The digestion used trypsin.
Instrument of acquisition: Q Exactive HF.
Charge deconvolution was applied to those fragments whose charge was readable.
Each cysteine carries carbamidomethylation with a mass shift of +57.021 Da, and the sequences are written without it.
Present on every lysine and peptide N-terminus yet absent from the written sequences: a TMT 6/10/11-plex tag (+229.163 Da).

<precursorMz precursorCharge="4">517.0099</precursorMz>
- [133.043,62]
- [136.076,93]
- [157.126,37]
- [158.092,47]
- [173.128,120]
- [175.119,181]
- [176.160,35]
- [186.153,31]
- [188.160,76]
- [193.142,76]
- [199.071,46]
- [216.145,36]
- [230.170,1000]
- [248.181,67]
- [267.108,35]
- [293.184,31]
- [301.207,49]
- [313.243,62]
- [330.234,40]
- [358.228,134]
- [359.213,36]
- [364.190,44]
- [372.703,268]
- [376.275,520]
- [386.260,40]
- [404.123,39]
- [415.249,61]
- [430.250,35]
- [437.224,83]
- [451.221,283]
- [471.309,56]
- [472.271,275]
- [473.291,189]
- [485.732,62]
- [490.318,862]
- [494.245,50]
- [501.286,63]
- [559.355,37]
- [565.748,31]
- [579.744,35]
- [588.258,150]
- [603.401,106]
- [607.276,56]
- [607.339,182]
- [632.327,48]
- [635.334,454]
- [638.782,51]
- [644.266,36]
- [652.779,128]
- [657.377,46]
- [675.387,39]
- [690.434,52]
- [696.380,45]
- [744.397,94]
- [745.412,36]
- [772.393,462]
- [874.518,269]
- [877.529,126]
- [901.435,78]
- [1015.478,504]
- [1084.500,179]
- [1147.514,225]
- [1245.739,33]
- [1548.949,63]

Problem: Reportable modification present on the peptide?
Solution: None.

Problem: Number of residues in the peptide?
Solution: Residue count: 13.

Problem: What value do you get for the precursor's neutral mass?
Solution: It comes to 2064.010 Da, via (m/z − 1.00728) × 4.

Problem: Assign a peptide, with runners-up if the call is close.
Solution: {"QNYHENCEASINK": "high, 99%"}

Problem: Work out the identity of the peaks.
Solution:
- cleaved tag, 230.170
- y2, 490.318
- y1, 376.275
- b6, 1015.478
- b4, 772.393
- b3, 635.334
- b5++, 451.221
- b2, 472.271
- y2-NH3, 473.291
- a3, 607.339
- b7++, 588.258
- b1, 358.228
- b8++, 652.779
- y3, 603.401
- a4, 744.397
- immonium Y, 136.076
- b5, 901.435
- immonium C(cam), 133.043
- y4, 690.434
- a1, 330.234
- int ENC, 404.123
- b8-NH3++, 644.266
- b7-NH3++, 579.744
- int HE, 267.108